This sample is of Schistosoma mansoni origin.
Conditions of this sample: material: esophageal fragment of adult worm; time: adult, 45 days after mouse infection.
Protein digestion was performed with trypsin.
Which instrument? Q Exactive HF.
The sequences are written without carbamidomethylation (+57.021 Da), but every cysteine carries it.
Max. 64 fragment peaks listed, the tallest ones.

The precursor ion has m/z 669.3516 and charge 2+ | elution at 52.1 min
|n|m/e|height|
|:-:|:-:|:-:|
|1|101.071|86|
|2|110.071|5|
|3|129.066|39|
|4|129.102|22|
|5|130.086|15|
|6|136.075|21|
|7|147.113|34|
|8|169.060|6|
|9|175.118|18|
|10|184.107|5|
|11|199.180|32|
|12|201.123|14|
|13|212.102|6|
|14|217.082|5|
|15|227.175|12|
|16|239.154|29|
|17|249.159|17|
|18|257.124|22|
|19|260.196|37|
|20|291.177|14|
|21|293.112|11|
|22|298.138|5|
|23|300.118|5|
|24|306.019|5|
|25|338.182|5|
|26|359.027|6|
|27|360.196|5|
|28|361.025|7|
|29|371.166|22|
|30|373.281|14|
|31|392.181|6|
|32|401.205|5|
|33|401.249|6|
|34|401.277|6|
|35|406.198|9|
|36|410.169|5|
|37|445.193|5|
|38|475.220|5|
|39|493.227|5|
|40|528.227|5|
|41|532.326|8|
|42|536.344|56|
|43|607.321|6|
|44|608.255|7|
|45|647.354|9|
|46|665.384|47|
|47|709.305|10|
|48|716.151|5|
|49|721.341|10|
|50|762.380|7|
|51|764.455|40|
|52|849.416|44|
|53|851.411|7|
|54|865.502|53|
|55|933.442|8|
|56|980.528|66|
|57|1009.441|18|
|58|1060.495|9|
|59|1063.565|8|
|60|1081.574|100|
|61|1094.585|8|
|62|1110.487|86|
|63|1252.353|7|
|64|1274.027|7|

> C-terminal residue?
That is lysine (K).

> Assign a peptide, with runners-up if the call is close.
AGQTDTVEYLLK (prob. 0.99)

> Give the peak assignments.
{"147.113": "y1", "260.196": "y2", "373.281": "y3", "536.344": "y4", "665.384": "y5", "764.455": "y6", "865.502": "y7", "980.528": "y8", "1081.574": "y9", "129.066": "b2", "257.124": "b3", "129.102": "y1-H2O", "130.086": "y1-NH3", "1063.565": "y9-H2O", "1060.495": "b10-H2O", "101.071": "a2", "199.180": "int LL-CO", "201.123": "int TV", "217.082": "int TD", "227.175": "int LL", "293.112": "int EY", "392.181": "int VEY", "406.198": "int EYL", "445.193": "int DTVE", "493.227": "int TVEY", "136.075": "imm. Y"}

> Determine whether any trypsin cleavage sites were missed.
Missed cleavages: none.

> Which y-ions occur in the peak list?
y1, y2, y3, y4, y5, y6, y7, y8 and y9.